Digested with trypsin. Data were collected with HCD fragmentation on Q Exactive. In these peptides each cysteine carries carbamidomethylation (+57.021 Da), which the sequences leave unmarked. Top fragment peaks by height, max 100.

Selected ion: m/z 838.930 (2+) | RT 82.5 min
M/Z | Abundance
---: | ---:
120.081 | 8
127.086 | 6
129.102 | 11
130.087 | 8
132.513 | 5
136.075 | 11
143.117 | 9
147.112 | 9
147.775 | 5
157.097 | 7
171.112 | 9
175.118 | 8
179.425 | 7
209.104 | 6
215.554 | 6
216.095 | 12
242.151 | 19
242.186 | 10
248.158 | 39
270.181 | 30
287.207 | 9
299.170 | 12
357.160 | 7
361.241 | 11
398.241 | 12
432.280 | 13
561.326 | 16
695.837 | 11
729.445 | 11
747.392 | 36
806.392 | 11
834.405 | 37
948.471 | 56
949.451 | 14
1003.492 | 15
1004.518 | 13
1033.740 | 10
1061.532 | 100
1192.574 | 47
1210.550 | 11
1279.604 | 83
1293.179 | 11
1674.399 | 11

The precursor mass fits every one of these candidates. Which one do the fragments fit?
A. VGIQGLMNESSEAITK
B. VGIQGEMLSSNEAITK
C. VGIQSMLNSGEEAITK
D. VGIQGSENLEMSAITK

C fits best.

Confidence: 99%
Marked peaks: 129.102 -> a2 | 130.087 -> y1-NH3 | 143.117 -> internal-GI-CO | 147.112 -> y1 | 157.097 -> b2 | 171.112 -> internal-GI | 216.095 -> internal-QS | 242.151 -> internal-IQ | 242.186 -> a3 | 248.158 -> y2 | 270.181 -> b3 | 299.170 -> internal-GIQ | 361.241 -> y3 | 398.241 -> b4 | 432.280 -> y4 | 561.326 -> y5 | 695.837 -> y13-NH3²⁺ | 747.392 -> y7 | 834.405 -> y8 | 948.471 -> y9 | 1061.532 -> y10 | 1192.574 -> y11 | 1279.604 -> y12